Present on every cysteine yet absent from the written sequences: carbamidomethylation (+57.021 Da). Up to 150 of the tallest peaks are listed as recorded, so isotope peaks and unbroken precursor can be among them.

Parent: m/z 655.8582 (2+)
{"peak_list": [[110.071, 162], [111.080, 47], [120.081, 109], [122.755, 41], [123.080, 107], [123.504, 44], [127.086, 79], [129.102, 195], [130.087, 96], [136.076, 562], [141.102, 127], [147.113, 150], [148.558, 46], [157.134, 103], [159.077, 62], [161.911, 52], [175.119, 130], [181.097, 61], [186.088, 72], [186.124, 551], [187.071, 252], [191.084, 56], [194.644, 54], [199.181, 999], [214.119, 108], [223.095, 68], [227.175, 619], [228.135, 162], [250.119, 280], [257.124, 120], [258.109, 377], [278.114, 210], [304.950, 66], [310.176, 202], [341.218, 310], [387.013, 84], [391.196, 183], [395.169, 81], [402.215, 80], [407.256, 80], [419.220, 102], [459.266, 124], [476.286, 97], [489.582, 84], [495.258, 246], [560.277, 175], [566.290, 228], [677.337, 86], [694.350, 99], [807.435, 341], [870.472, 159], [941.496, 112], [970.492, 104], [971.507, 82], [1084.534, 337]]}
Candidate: LLNYLQAGQYK
How sure: confident
Runners-up: -
Molecular formula: C61H95N15O17
Theoretical neutral mass: 1309.7030 Da
Precursor mass error: -0.9 ppm
Bonds covered: 8 of 10
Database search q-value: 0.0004
Measured neutral mass: 1309.702 Da
Order not shown by the fragments: G8-Q9
Annotation: {"147.113": "y1", "310.176": "y2", "495.258": "y4", "566.290": "y5", "694.350": "y6", "807.435": "y7", "970.492": "y8", "1084.534": "y9", "227.175": "b2", "341.218": "b3", "129.102": "y1-H2O", "130.087": "y1-NH3", "199.181": "a2", "186.088": "GQ internal", "228.135": "LN internal", "250.119": "NY-CO internal", "257.124": "QAG internal", "278.114": "NY internal", "391.196": "LNY internal", "136.076": "imm Y"}

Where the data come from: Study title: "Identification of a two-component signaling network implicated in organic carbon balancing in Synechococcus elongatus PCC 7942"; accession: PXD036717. Sample organism: Synechococcus elongatus PCC 7942 = FACHB-805. Sample details: strain: PCC 7942; material: cells; genotype: sucrose export strain (CscB-SPS); extract: streptavidin-enriched biotinylated proteins; comparison: ManS-APEX2 bait versus parent strain without fusion. Digestion: trypsin. MS instrument: Q Exactive. Peaks come from MaxQuant's processed lists, in which most multiply charged fragments are given as 1+.